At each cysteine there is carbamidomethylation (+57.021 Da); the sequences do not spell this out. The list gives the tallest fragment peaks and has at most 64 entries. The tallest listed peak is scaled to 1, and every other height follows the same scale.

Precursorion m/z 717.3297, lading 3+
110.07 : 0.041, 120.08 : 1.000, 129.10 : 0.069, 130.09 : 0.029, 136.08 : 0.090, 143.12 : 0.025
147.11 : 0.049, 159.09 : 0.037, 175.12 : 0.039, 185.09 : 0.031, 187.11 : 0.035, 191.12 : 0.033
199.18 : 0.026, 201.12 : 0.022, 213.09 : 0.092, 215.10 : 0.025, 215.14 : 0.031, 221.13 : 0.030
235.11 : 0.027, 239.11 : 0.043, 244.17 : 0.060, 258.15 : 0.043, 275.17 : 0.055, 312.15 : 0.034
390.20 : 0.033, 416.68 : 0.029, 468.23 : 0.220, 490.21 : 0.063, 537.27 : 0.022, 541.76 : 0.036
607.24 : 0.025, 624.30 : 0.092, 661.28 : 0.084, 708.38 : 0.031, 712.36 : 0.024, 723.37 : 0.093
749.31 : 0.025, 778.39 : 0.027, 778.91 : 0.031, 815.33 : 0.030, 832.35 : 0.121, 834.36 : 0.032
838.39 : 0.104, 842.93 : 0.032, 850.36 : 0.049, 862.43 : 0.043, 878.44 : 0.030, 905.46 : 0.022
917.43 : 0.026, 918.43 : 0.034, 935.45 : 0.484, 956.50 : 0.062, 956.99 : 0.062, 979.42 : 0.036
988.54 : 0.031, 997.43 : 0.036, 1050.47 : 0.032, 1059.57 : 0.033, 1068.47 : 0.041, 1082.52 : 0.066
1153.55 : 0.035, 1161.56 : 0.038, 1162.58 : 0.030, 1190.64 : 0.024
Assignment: FSENEAATFAFPDVSFDQK
Assignment confidence: firm
Calculated mass: 2148.9640 Da
Precursor error: +1.5 ppm
Intensity explained: 71%
Bonds covered: 14 of 18
Precursor neutral mass: 2148.967 Da
Order not fixed by the main ion series: F1-S2, E3-E5
What each peak is:
110.07 : 0.041 unknown, 120.08 : 1.000 immonium F, 129.10 : 0.069 y1-H2O, 130.09 : 0.029 y1-NH3, 136.08 : 0.090 unknown, 143.12 : 0.025 unknown
147.11 : 0.049 y1, 159.09 : 0.037 unknown, 175.12 : 0.039 unknown, 185.09 : 0.031 internal PD-CO, 187.11 : 0.035 internal VS, 191.12 : 0.033 unknown
199.18 : 0.026 unknown, 201.12 : 0.022 unknown, 213.09 : 0.092 internal PD, 215.10 : 0.025 internal DV, 215.14 : 0.031 unknown, 221.13 : 0.030 unknown
235.11 : 0.027 b2, 239.11 : 0.043 unknown, 244.17 : 0.060 unknown, 258.15 : 0.043 y2-NH3, 275.17 : 0.055 y2, 312.15 : 0.034 internal PDV
390.20 : 0.033 y3, 416.68 : 0.029 unknown, 468.23 : 0.220 y8++, 490.21 : 0.063 unknown, 537.27 : 0.022 y4, 541.76 : 0.036 y9++
607.24 : 0.025 b5, 624.30 : 0.092 y5, 661.28 : 0.084 unknown, 708.38 : 0.031 unknown, 712.36 : 0.024 unknown, 723.37 : 0.093 y6
749.31 : 0.025 b7, 778.39 : 0.027 unknown, 778.91 : 0.031 unknown, 815.33 : 0.030 unknown, 832.35 : 0.121 b8-H2O, 834.36 : 0.032 unknown
838.39 : 0.104 y7, 842.93 : 0.032 unknown, 850.36 : 0.049 b8, 862.43 : 0.043 unknown, 878.44 : 0.030 unknown, 905.46 : 0.022 unknown
917.43 : 0.026 y8-H2O, 918.43 : 0.034 y8-NH3, 935.45 : 0.484 y8, 956.50 : 0.062 unknown, 956.99 : 0.062 unknown, 979.42 : 0.036 b9-H2O
988.54 : 0.031 unknown, 997.43 : 0.036 b9, 1050.47 : 0.032 b10-H2O, 1059.57 : 0.033 unknown, 1068.47 : 0.041 b10, 1082.52 : 0.066 y9
1153.55 : 0.035 y10, 1161.56 : 0.038 unknown, 1162.58 : 0.030 unknown, 1190.64 : 0.024 unknown

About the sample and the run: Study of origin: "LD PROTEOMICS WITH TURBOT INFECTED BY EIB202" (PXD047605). Source species: Scophthalmus maximus. Liver homogenised in sucrose buffer, lipid droplets purified by ultracentrifugation and washing, proteins extracted; 4D label-free LC-MS/MS on Q Exactive HF. Conditions of this sample: material: liver lipid droplets; time: 48 hours post-injection; treatment: PBS injection (control). Peptides were generated by digestion with trypsin. For these measurements the instrument was Q Exactive HF and fragmentation was done by HCD.